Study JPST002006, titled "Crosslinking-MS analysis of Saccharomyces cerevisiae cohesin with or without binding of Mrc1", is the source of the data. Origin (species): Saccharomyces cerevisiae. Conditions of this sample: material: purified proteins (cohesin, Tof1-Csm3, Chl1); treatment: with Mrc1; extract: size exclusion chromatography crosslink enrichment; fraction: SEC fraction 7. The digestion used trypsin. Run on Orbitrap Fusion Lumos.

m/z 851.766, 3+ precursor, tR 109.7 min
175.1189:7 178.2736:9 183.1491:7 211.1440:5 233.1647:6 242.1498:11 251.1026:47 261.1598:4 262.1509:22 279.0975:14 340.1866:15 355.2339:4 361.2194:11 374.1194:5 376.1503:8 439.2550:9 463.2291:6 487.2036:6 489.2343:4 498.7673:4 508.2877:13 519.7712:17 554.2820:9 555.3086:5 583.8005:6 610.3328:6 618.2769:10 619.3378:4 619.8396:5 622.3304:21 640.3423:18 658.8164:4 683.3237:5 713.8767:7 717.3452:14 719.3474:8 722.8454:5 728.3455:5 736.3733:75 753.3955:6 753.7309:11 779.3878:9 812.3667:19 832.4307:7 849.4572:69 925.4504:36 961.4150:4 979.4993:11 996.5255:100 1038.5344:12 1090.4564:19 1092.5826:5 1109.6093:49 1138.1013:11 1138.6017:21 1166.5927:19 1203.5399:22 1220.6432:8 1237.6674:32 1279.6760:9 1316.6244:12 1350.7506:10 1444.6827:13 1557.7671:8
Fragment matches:
175.1189  y1
262.1509  y2
361.2194  y3
508.2877  y4
622.3304  y5
736.3733  y6
849.4572  y7
996.5255  y8
498.7673  y8(2+)
1109.6093  y9
555.3086  y9(2+)
1237.6674  y10
619.3378  y10(2+)
1350.7506  y11
1138.1013  y19(2+)
279.0975  b2
376.1503  b3
489.2343  b4
618.2769  b5
717.3452  b6
961.4150  b8
1090.4564  b9
1203.5399  b10
1316.6244  b11
1444.6827  b12
1557.7671  b13
719.3474  y6-17
832.4307  y7-17
979.4993  y8-17
1092.5826  y9-17
1220.6432  y10-17
610.3328  y10-18(2+)
251.1026  a2
183.1491  int(PI-28)
211.1440  int(PI)
233.1647  int(LF-28)
242.1498  int(LQ)
261.1598  int(LF)
340.1866  int(PIE)
355.2339  int(LLQ)
374.1194  int(DEE)
439.2550  int(PIEV)
487.2036  int(DEEL)
554.2820  int(PIEVD)
683.3237  int(PIEVDE)
619.8396  y10(2+) 13C
1138.6017  y19(2+) 13C
Putative IDs:
* DYPIEVDEELLQLFLNNFVSR	almost certain
Modifications: none | Elemental formula: C117H177N27O37 | Matched intensity: 80% | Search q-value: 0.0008 | Protein match: Cohesin subunit SCC3 (IRR1, P40541) | Organism: Saccharomyces cerevisiae | Order not fixed by the main ion series: D1-Y2, D7-E8